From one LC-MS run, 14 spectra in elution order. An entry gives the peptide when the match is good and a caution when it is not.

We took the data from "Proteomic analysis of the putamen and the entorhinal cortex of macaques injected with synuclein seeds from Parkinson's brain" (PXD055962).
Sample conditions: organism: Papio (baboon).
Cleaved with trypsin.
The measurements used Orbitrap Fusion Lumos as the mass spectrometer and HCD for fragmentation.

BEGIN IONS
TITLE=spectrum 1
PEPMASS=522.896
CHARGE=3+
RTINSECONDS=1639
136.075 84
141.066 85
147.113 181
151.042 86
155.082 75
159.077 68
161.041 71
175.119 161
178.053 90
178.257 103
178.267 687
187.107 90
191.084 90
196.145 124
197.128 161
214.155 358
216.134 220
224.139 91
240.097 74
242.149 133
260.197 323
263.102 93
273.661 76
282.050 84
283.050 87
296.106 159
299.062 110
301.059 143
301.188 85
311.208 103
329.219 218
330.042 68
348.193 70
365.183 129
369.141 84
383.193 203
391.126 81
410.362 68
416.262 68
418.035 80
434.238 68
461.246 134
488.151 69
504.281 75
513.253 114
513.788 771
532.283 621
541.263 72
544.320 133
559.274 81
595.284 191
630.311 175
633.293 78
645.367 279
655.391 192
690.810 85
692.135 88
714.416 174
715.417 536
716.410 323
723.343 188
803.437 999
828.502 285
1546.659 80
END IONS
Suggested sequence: ADDKEAC(cam)FAEEGPK
Confidence: 90%
Interpreted peaks:
y1 147.11
y6 630.31
y12^2+ 690.81
y3 301.19
y5 559.27
y11^2+ 633.29
y5-H2O 541.26
a2 159.08

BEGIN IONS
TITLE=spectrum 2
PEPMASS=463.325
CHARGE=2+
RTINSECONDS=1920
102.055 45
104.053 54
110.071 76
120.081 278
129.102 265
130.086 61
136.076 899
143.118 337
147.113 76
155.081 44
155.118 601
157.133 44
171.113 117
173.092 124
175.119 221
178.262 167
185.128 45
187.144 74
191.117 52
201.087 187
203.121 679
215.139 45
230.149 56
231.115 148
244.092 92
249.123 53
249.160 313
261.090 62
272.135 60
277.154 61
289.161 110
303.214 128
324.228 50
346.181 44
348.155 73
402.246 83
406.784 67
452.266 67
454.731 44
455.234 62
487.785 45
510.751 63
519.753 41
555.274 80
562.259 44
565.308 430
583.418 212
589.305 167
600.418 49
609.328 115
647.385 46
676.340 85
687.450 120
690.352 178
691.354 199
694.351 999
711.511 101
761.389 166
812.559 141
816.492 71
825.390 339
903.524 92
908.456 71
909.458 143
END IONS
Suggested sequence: ITKPLLLK
Confidence: 90%
Interpreted peaks:
y1-H2O 129.10
y5 583.42
y7 812.56
y6 711.51
y1 147.11
a2 187.14
y7^2+ 406.78
y1-NH3 130.09
b2 215.14
Further peaks fit a co-eluting peptide: VMEYINR, charge 2, m/z 462.73; its peaks: y1 175.12, b2 231.12, y2 289.16, y3 402.25, y4 565.31, y5 694.35, y6 825.39

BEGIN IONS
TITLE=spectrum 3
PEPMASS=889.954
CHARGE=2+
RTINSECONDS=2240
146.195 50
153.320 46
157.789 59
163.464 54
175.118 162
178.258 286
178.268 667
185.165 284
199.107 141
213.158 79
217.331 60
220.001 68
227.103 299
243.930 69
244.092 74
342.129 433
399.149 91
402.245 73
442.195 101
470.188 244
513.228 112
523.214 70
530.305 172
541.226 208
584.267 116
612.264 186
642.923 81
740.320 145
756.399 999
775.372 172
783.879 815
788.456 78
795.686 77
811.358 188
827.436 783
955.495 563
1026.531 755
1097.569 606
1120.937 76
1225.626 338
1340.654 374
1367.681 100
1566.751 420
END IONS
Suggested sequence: VIPEDGAAAQAPEQVQR
Confidence: 99%
Interpreted peaks:
y6 756.40
y15^2+ 783.88
y7 827.44
y9 1026.53
y10 1097.57
y8 955.50
internal PED 342.13
y15 1566.75
y13 1340.65
y12 1225.63
internal PE 227.10
a2 185.17
internal PEDGA 470.19
internal PEDGAA 541.23
y15-NH3^2+ 775.37
y4 530.31
y1 175.12
internal PE-CO 199.11
internal PEDG 399.15
b2 213.16
internal DGA 244.09
y3 402.25

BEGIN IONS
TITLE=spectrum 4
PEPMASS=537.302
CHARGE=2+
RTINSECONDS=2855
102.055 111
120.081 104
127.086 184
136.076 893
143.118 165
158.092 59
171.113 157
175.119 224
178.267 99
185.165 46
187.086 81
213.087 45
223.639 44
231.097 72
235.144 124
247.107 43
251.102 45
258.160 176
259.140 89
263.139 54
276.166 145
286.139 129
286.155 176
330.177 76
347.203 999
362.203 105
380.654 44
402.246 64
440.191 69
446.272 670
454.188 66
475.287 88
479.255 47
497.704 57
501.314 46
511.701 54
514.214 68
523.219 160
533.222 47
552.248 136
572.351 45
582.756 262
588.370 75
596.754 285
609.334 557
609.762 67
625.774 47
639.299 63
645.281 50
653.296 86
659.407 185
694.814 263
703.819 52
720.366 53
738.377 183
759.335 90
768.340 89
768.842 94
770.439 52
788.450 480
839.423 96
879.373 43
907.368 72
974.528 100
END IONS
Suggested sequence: VWEAIISQK
Confidence: 99%
Interpreted peaks:
y7 788.45
y6 659.41
a2 258.16
b2 286.16
immonium E 102.06
y3 362.20
y8 974.53
y4 475.29
y5 588.37
y7-H2O 770.44
y8-NH3^2+ 479.26
Further peaks fit a co-eluting peptide: VADPDHDHTGFLTEYVATR, charge 4, m/z 536.76; its peaks: b2 171.11, y1 175.12, y2 276.17, b3 286.14, y3 347.20, y4 446.27, y5 609.33, y6 738.38, y7 839.42

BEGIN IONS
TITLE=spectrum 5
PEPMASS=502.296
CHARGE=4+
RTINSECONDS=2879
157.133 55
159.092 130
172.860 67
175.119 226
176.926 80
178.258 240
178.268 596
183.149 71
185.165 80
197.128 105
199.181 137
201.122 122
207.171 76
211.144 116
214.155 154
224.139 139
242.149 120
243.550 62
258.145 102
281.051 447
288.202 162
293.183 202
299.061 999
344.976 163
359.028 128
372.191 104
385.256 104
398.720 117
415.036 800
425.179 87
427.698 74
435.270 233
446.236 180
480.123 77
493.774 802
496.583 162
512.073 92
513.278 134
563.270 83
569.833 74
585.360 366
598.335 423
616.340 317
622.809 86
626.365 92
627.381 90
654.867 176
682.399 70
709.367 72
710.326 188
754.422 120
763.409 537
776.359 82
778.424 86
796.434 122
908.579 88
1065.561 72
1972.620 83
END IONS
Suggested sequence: LRNELQTDKPIIPLVEK
Confidence: 90%
Interpreted peaks:
y5 585.36
y5^2+ 293.18
b11^2+ 654.87
b4 513.28
b6 754.42
y2-H2O 258.15
b5 626.37
y8 908.58
y12-NH3^2+ 682.40

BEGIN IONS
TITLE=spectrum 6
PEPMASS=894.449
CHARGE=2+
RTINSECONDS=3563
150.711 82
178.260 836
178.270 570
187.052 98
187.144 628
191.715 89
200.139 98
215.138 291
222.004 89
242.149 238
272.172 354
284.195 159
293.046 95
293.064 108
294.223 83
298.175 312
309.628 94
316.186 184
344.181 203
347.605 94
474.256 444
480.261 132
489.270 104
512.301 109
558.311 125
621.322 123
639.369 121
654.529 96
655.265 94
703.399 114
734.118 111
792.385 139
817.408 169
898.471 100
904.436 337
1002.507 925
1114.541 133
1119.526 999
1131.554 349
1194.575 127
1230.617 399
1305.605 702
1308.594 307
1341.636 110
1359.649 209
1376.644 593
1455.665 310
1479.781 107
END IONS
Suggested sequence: GLLQAWSQSSTEEVPR
Confidence: 90%
Interpreted peaks:
y10 1119.53
y11 1305.61
y12 1376.64
y2 272.17
y8 904.44
y7 817.41
b3 284.20
Further peaks fit a co-eluting peptide: TITLEVEPSDTIENVK, charge 2, m/z 894.46; its peaks: b2 215.14, b3 316.19, y4 489.27, b5 558.31, y6 703.40, y9 1002.51, y10 1131.55, y11 1230.62

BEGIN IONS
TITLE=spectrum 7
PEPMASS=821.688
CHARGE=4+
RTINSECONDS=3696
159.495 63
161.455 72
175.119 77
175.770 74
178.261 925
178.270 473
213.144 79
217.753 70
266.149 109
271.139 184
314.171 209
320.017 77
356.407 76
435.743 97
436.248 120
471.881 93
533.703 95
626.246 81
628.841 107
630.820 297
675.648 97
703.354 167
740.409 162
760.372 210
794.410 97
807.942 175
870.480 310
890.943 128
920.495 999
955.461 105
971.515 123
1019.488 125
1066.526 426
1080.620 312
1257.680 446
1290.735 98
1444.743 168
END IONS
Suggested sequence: SLSALHGAGGSAGPPALPGAPAASAHPLPPGPLFSR
Confidence: 60%
Interpreted peaks:
y19^2+ 920.50
b13 1066.53
y10 1080.62
y8 870.48
b15^2+ 630.82
y16^2+ 807.94
b17 1444.74
internal PPA 266.15
y8^2+ 435.74
b9 794.41
y1 175.12

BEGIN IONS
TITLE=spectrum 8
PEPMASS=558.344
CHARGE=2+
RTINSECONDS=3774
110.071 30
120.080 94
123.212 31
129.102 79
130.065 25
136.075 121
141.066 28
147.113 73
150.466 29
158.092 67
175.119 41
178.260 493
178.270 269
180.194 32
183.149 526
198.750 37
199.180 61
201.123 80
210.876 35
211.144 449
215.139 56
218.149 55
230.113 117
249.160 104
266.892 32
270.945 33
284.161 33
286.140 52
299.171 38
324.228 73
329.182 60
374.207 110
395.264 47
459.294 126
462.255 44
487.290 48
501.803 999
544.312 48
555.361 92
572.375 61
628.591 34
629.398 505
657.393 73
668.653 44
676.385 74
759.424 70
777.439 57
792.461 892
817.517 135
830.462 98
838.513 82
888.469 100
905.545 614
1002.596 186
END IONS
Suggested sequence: LPLYGLLQAK
Confidence: 99%
Interpreted peaks:
y9^2+ 501.80
y7 792.46
y8 905.55
a2 183.15
y6 629.40
b2 211.14
y9 1002.60
y4 459.29
immonium Y 136.08
internal PLY 374.21
y2-NH3 201.12
y1-H2O 129.10
b3 324.23
y1 147.11
b6 657.39
y5 572.38
y3-NH3 329.18
y2 218.15
b4 487.29
b5 544.31

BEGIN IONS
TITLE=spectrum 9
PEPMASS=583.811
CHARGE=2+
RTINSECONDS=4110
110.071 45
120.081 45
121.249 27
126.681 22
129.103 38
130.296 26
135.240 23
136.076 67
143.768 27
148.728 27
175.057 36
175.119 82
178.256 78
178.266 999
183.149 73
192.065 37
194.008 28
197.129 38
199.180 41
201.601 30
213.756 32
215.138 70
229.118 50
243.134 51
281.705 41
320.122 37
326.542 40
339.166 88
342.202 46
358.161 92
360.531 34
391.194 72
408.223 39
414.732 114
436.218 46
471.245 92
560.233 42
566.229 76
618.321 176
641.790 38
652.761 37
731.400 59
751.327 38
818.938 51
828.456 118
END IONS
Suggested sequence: (pyro)-QLNPINLTDR
Confidence: 99%
Interpreted peaks:
y5 618.32
y7 828.46
y7^2+ 414.73
b3 339.17
y1 175.12
y3 391.19
y6 731.40
b4 436.22
a4 408.22
a2 197.13

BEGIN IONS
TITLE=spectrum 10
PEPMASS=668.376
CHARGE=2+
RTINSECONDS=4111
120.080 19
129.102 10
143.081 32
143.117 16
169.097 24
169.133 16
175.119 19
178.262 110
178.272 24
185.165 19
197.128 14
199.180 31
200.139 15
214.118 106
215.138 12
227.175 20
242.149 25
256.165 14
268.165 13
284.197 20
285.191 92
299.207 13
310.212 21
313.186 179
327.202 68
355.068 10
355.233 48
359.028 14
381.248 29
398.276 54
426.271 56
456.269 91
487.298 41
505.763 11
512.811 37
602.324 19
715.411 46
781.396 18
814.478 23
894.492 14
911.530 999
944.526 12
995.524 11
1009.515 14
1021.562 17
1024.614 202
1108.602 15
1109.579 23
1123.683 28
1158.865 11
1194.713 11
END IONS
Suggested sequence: LLNTLTFNMIR
Confidence: 90%
Interpreted peaks:
a2 199.18
y9 1109.58
b2 227.18
immonium F 120.08
y1 175.12
y6 781.40
y7 894.49
y8 995.52
Further peaks fit a co-eluting peptide: AAAVLPVLDLAQR, charge 2, m/z 668.90; its peaks: b2 143.08, b3 214.12, b4 313.19, b5 426.27, y4 487.30, y5 602.32, y6 715.41, y7 814.48, y8 911.53, y9 1024.61, y10 1123.68, y11 1194.71

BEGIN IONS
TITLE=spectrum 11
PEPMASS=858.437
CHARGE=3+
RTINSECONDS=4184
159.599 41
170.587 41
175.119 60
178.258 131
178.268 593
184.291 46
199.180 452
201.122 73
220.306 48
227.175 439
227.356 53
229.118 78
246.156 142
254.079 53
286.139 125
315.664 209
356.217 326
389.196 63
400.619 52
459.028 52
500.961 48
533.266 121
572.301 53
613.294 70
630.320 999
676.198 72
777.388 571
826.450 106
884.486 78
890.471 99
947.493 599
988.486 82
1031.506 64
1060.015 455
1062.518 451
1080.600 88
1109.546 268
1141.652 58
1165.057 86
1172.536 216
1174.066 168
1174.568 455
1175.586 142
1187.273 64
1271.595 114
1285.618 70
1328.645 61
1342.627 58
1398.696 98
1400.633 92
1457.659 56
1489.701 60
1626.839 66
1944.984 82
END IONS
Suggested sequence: LLEVGSERPVSC(cam)ALDGLFPASEAR
Confidence: 99%
Interpreted peaks:
y6 630.32
y9 947.49
y7 777.39
y20^2+ 1060.02
y22^2+ isotope 1174.57
a2 199.18
y10 1062.52
b2 227.18
b3 356.22
y21^2+ 1109.55
y6^2+ 315.66
y22^2+ 1174.07
y2 246.16
internal EVG 286.14
y5 533.27
y8 890.47
b13 1398.70
b10 1080.60
y22-H2O^2+ 1165.06
b8 884.49
internal EV 229.12
internal EV-CO 201.12
y6-NH3 613.29
y19^2+ 1031.51
y7^2+ 389.20
y1 175.12

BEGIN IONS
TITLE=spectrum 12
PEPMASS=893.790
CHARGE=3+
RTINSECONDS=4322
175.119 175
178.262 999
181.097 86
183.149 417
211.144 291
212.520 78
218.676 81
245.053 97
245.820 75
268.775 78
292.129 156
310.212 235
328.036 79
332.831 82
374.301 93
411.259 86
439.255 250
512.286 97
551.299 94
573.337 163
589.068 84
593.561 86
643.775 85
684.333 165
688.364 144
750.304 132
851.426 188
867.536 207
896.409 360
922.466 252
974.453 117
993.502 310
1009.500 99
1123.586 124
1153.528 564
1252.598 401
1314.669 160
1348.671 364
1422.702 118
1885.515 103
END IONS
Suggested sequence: YQNLKPIGSGAQGIVC(cam)AAYDAVLDR
Confidence: 90%
Interpreted peaks:
y10 1153.53
y11 1252.60
y12-NH3 1348.67
y9 993.50
y8 922.47
y7 851.43
y1 175.12
y5 573.34
b13 1314.67
b2 292.13
y6 688.36
y13 1422.70

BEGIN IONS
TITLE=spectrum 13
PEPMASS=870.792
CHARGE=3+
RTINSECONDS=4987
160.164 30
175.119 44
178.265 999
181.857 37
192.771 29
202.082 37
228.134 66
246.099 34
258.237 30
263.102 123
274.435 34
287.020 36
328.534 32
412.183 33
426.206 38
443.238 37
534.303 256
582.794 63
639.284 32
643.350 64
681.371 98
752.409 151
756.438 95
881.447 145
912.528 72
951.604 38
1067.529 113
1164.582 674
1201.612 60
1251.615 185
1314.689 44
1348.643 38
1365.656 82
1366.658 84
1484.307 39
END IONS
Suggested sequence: VPADVDPLTITSSLSSDGVLTVNGPR
Confidence: 90%
Interpreted peaks:
y7 756.44
y9 912.53
y6 643.35
y12 1201.61
y13 1314.69
y1 175.12
y4-NH3 426.21
y4 443.24
Further peaks fit a co-eluting peptide: FDLNSPWEAFPVYR, charge 2, m/z 870.92; its peaks: b2 263.10, y4 534.30, y5 681.37, y6 752.41, y7 881.45, y8 1067.53, y9 1164.58, y10 1251.62, y11 1365.66

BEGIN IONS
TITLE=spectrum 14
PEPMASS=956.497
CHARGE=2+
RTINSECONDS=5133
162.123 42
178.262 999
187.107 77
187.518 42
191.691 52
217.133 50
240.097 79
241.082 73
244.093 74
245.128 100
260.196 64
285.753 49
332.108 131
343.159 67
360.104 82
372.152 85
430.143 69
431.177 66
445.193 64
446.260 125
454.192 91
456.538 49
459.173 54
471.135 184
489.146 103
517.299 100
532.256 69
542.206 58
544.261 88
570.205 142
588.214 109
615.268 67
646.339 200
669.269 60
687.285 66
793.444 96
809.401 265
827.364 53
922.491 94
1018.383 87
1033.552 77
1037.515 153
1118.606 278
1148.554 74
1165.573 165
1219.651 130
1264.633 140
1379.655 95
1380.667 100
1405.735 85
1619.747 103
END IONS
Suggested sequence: VYPFWTPDIPLSSYVK
Confidence: 90%
Interpreted peaks:
y10 1118.61
y11 1219.65
b2-H2O 245.13
y7 793.44
y12 1405.74